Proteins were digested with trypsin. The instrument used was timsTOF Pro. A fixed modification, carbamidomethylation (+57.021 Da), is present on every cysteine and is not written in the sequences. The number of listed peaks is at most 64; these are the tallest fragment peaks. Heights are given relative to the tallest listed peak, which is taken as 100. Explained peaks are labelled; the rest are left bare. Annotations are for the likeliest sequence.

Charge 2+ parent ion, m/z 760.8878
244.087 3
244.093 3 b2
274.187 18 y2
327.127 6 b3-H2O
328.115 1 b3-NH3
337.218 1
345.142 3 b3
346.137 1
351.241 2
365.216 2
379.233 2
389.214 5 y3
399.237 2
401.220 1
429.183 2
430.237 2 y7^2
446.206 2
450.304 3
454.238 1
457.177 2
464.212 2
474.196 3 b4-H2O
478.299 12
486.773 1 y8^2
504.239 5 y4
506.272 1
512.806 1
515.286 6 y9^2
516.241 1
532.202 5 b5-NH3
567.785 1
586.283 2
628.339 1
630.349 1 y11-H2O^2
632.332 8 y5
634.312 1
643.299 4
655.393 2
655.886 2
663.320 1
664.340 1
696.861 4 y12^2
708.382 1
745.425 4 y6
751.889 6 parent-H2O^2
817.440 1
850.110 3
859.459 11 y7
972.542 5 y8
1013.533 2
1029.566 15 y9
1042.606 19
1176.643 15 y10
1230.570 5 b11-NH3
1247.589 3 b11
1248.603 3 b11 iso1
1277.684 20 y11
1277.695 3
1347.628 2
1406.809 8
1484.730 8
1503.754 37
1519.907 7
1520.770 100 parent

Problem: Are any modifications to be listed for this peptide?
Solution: No, nothing to report.

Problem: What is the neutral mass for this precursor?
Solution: A neutral mass of 1519.761 Da follows from (m/z − 1.00728) × 2.

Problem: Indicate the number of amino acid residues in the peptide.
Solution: It has 13 residues.

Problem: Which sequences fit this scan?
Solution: QDTFGLNLKDDVR
Estimated confidence: confident, 99%

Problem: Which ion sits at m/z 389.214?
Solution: Ion y3 is the peak at m/z 389.214: the last 3 residues (DVR), charge 1+.

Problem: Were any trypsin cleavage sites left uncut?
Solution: missed=1; after K9.

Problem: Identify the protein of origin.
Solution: LptC-related lipopolysaccharide assembly protein (CCNA_03716, A0A0H3CE40), residues 143 to 155.